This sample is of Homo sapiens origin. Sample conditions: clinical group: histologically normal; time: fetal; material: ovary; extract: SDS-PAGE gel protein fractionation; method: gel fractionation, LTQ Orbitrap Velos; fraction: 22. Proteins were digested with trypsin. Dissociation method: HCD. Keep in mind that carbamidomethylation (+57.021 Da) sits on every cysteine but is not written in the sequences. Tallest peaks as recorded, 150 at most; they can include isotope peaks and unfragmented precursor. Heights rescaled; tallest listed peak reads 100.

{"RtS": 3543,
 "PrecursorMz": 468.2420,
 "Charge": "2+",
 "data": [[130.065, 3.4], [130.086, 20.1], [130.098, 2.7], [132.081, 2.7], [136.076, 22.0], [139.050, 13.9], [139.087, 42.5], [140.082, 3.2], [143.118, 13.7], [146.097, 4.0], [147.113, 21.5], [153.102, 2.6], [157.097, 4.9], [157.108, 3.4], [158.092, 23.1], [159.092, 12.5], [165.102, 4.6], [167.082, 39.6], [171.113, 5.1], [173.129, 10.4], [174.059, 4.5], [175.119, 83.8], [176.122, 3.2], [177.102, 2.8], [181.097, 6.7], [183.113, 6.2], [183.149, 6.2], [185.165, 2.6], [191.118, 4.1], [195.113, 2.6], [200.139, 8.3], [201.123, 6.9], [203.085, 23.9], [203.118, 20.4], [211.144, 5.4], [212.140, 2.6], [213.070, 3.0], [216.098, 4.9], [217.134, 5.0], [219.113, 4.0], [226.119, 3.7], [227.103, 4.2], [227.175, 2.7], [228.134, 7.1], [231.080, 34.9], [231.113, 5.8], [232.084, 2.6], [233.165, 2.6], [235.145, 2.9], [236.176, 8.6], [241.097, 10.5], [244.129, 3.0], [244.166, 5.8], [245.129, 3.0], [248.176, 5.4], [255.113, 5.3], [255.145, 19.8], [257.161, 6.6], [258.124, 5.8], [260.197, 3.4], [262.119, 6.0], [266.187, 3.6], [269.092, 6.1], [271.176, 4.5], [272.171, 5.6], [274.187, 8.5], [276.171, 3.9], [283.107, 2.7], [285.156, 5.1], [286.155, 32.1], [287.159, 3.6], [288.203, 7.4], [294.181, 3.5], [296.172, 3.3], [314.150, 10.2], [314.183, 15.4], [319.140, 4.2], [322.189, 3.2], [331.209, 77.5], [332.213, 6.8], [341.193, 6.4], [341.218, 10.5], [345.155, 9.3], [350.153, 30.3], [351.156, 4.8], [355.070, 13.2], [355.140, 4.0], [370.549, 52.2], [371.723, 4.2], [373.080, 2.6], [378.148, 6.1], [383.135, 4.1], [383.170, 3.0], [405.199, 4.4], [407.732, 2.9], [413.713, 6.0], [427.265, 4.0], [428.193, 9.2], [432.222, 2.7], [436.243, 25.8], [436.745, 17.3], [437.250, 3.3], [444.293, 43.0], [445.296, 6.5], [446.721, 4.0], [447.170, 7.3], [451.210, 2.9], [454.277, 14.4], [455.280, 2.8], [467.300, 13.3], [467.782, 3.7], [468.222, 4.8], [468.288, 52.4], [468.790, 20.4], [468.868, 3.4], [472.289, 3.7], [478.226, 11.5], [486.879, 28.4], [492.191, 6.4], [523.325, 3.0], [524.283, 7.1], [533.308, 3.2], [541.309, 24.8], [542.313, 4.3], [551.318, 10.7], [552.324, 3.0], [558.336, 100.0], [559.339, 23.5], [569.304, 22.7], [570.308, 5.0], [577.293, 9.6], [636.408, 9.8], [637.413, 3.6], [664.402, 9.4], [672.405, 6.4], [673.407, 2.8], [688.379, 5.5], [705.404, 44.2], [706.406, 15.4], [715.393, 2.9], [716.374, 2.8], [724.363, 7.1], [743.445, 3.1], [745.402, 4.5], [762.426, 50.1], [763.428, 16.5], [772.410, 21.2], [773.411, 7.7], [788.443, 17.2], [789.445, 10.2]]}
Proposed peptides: {"(+42.01)-MGFNIGVR": 0.99}
Monoisotopic mass: 934.4695 Da
Explained intensity: 43%
Bonds covered: 7 of 7
Species: Homo sapiens
Neutral mass: 934.469 Da
Order taken from the database: none
Ions assigned:
y1 +R	175.119
y2 +V	274.187
y3 +G	331.209
y4 +I	444.293
y5 +N	558.336
y6 +F	705.404
y7 +G	762.426
b1 +(+42.01)-M	174.059
b2 +G	231.080
b3 +F	378.148
b4 +N	492.191
y1-H2O	157.108
y1-NH3	158.092
y2-NH3	257.161
y3-NH3	314.183
y4-NH3	427.265
y5-NH3	541.309
y6-NH3	688.379
y7-NH3	745.402
b2-H2O	213.070
a2	203.085
a3	350.153
int IG-CO	143.118
int GV	157.097
int IG	171.113
int NI-CO	200.139
int NI	228.134
int FN	262.119
int NIG	285.156
int GFN	319.140
int GFNI	432.222
y1+i	176.122
b2+i	232.084
y3+i	332.213
a3+i	351.156
y4+i	445.296
y5-NH3+i	542.313
y5+i	559.339
y6+i	706.406
y7+i	763.428